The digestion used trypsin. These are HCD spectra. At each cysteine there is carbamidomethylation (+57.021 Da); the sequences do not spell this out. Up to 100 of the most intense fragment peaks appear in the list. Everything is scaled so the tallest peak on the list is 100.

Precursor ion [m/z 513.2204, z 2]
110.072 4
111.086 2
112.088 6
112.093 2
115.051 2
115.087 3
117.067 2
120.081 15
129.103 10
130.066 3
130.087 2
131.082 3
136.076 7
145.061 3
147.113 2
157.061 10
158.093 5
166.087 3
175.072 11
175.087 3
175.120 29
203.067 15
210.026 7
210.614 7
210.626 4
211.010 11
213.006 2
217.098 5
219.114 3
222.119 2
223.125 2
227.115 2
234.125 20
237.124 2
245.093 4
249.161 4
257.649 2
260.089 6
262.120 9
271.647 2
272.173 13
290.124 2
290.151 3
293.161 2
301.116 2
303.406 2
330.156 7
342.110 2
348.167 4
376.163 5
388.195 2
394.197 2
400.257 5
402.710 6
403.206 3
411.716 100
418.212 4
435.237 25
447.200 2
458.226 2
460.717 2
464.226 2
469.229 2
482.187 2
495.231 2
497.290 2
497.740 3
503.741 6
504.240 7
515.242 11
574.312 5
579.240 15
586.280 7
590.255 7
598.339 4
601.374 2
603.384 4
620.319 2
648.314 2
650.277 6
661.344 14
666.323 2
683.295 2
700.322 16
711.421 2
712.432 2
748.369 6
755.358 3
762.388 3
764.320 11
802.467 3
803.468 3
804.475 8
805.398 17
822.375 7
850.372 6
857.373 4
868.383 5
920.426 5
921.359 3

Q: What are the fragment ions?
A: immonium R-NH3 (112.088), immonium F (120.081), y1-NH3 (158.093), y1 (175.120), a2 (234.125), b2-NH3 (245.093), b2 (262.120), y4++ (290.124), a3 (348.167), b3 (376.163), b4 (447.200), y3 (482.187), y4-CH4SO (515.242), y4 (579.240), y5-CH4SO (586.280), y5 (650.277), y6-CH4SO (700.322), y6 (764.320)

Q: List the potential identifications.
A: NFNAPM(+15.99)CR
Match confidence: 0.99
Alternative assignments: nothing close

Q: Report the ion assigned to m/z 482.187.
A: It is y3 at m/z 482.187: the last 3 residues (MCR), charge 1+.